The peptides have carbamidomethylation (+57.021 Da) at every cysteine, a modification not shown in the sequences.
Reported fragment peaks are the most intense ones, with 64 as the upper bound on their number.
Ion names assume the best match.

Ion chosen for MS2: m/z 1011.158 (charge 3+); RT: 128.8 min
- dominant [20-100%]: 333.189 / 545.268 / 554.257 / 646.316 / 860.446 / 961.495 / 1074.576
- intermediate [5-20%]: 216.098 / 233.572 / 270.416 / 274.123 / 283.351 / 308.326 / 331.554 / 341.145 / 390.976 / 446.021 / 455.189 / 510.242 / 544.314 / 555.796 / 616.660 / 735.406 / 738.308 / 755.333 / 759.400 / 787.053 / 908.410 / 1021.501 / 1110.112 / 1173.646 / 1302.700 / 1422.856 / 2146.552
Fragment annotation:
y3 +TGR	333.189
y5 +PD	545.268
y6 +T	646.316
y7 +L	759.400
y8 +T	860.446
y9 +T	961.495
y10 +L	1074.576
y11 +V	1173.646
y12 +E	1302.700
b7	755.333
y4-NH3(2+)	216.098
b7-NH3	738.308
b9-NH3	908.410
b10-NH3	1021.501
internal NPE	341.145
internal NPEN	455.189
internal PENNV	554.257
Peptide candidates:
1. SNPENNVGLITMANNCEVLTTLTPDTGR (90%)
Mods: only the fixed ones
Calculated mass: 3030.4386 Da
Intensity explained: 75%
Backbone bonds with an ion: 10 of 27
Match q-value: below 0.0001
Protein's organism: Dicentrarchus labrax
Neutral mass: 3030.452 Da

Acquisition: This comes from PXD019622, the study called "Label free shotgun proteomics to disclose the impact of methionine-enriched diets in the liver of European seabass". The origin of the sample is Dicentrarchus labrax. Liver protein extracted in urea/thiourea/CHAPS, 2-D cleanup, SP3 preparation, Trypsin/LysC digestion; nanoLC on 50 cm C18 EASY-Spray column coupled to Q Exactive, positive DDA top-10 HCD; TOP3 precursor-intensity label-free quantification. The sample: material: liver; time: 85 days of feeding. Proteins were cut into peptides with trypsin. The instrument was Q Exactive.